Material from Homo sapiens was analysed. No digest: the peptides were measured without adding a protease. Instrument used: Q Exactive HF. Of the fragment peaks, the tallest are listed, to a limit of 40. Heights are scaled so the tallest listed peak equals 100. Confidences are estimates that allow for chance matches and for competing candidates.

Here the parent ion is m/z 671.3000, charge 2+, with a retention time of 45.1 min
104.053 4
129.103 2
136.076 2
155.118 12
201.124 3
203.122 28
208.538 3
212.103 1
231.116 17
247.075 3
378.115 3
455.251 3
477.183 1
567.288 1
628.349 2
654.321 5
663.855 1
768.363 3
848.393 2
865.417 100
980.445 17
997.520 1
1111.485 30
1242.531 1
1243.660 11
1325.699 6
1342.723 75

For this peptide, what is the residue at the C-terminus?
Y, that is, tyrosine.

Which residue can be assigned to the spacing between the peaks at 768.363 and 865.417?
The separation is 97.054, consistent with proline (P) at residue mass 97.053.

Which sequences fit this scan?
  VMMDPNSTQRY (confident, 99%)

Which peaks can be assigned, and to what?
567.288: y4; 654.321: y5; 768.363: y6; 865.417: y7; 980.445: y8; 1111.485: y9; 1242.531: y10; 231.116: b2; 477.183: b4; 848.393: y7-NH3; 203.122: a2; 212.103: internal PN; 247.075: internal MD; 378.115: internal MMD; 104.053: imm. M; 136.076: imm. Y

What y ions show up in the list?
y4, y5, y6, y7, y8, y9 and y10.

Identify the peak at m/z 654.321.
m/z 654.321 corresponds to y5, i.e. the last 5 residues (STQRY), charge 1+.

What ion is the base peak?
For m/z 865.417, the assignment is y7: the last 7 residues (PNSTQRY), charge 1+.

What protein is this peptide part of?
Exportin-5 (XPO5, Q9HAV4), residues 19 to 29.